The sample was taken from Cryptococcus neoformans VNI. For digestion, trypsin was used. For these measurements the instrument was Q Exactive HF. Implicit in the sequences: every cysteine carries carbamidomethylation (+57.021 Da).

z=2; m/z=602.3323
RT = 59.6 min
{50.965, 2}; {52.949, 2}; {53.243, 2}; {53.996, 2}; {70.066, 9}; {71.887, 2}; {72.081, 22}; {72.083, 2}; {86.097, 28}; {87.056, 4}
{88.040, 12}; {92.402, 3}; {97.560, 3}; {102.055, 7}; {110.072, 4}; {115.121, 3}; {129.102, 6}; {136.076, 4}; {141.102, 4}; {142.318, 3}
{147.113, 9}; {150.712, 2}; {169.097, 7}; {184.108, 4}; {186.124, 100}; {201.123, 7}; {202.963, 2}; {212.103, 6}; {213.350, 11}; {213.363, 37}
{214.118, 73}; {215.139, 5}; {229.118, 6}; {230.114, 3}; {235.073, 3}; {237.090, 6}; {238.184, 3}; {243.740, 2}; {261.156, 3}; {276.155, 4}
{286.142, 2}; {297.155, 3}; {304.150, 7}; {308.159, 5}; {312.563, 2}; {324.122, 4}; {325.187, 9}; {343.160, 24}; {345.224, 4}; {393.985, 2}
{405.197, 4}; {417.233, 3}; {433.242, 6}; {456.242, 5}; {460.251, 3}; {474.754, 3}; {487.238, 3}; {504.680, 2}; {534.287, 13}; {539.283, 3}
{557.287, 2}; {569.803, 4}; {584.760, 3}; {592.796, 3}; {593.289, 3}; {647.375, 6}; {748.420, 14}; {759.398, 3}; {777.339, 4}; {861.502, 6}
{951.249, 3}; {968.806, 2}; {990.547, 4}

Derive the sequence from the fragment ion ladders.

Precursor (2+) at m/z 602.3323: neutral mass 1202.650 Da.

With water plus a proton (19.018) as the starting point, the y ladder from the C-terminus reads:
y1 147.113: +128.095 = K
y? 261.156: +114.043 = a gap consistent with N, or G + G
y? 433.242: +172.086 = tentatively A + T, order unknown
y? 534.287: +101.045 = T
y? 647.375: +113.088 = L/I
y? 748.420: +101.045 = T
y? 861.502: +113.082 = L/I
y? 990.547: +129.045 = E
The last y ion falls 213.11 short of MH+, which corresponds to tentatively G + R, or N + V, order unknown

Reading from the N-terminal end, the b series starts at a proton (1.007):
b2 214.118: +213.111 = tentatively G + R, or N + V, order unknown
b3 343.160: +129.042 = E
b4 456.242: +113.082 = L/I
b5 557.287: +101.045 = T

What the steps support is <213.111>ELTLT<172.086><114.043>K; they leave the rest open. Any L could be I.

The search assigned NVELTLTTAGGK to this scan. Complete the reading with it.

213.111 Da is NV, whose residues add up to 213.111.
172.086 Da is TA, whose residues add up to 172.085.
114.043 Da is GG, whose residues add up to 114.043.
Its calculated mass is 1202.651 Da, and the precursor gives 1202.650.

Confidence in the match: very high, 99%
Fragment matches: 147.113 [y1] | 261.156 [y3] | 433.242 [y5] | 534.287 [y6] | 647.375 [y7] | 748.420 [y8] | 861.502 [y9] | 990.547 [y10] | 214.118 [b2] | 343.160 [b3] | 456.242 [b4] | 557.287 [b5] | 129.102 [y1-18] | 539.283 [b5-18] | 87.056 [a1] | 186.124 [a2] | 201.123 [internal VE-28] | 212.103 [internal TAG-18] | 215.139 [internal LT] | 229.118 [internal VE] | 230.114 [internal TAG] | 417.233 [internal TLTT] | 72.081 [immonium V] | 86.097 [immonium L/I] | 102.055 [immonium E]